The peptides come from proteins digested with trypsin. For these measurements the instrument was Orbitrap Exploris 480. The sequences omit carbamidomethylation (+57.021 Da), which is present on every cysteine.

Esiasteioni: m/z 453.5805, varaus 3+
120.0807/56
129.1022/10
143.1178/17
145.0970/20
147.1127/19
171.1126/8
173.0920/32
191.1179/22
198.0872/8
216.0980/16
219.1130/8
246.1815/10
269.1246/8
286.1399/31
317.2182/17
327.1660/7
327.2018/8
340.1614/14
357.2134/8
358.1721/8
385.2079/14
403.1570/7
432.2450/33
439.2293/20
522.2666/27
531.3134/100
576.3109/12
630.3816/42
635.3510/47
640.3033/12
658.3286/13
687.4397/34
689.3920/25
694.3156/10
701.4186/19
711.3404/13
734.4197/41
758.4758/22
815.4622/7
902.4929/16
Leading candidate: GGTAAVSNAVVDAVK
Confidence: 99%
Alternative assignments: none found
PTMs: none | Chemical formula: C57H99N17O21 | Monoisotopic mass: 1357.7201 Da | Order not fixed by the main ion series: G1-T3
Assigned peaks: y5 (531.3134) | y6 (630.3816) | y4 (432.2450) | int(TA) (173.0920) | int(VDA) (286.1399) | int(TA-CO) (145.0970) | b6-H2O (439.2293) | y7 (701.4186) | y1 (147.1127) | y3 (317.2182) | int(AV-CO) (143.1178) | b3 (216.0980) | y9 (902.4929) | b5-H2O (340.1614) | int(AVVD) (385.2079) | b9-H2O (711.3404) | b8-H2O (640.3033) | y2 (246.1815) | y1-H2O (129.1022) | b3-H2O (198.0872) | b4-H2O (269.1246) | b5 (358.1721) | int(AV) (171.1126) | y8 (815.4622)